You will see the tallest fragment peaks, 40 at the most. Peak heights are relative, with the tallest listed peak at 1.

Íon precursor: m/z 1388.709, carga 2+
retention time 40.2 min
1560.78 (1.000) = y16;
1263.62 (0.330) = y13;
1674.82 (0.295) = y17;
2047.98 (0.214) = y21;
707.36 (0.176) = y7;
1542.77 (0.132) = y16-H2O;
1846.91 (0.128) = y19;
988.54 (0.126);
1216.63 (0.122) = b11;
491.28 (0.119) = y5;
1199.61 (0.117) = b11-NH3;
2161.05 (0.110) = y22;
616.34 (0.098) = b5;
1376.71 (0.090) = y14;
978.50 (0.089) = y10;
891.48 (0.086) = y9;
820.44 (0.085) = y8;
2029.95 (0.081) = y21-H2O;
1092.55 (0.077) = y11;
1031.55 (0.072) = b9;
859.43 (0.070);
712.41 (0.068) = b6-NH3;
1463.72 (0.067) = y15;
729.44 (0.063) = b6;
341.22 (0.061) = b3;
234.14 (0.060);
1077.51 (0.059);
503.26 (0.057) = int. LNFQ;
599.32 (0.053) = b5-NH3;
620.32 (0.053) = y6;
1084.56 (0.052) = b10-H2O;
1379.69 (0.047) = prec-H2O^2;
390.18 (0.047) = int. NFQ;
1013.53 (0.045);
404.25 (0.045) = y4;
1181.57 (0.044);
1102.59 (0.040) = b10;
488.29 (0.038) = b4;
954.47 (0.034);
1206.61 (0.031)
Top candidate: LLNFQLSNTANPSLGNNSALSESGLSK
Confidence in the match: near certain, 99%
Formula: C118H194N34O43
Monoisotopic mass: 2775.4039 Da
Intensity explained: 90%
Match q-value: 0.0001
Measured neutral mass: 2775.403 Da
Residues the ladder does not order: L1-N3, S7-N8, G15-N16, G24-K27

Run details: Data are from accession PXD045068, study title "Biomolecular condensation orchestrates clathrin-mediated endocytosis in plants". Taxonomy: Arabidopsis thaliana. The sample: strain: PSB-D; material: cell suspension culture. The peptides come from proteins digested with trypsin. Which instrument? Q Exactive.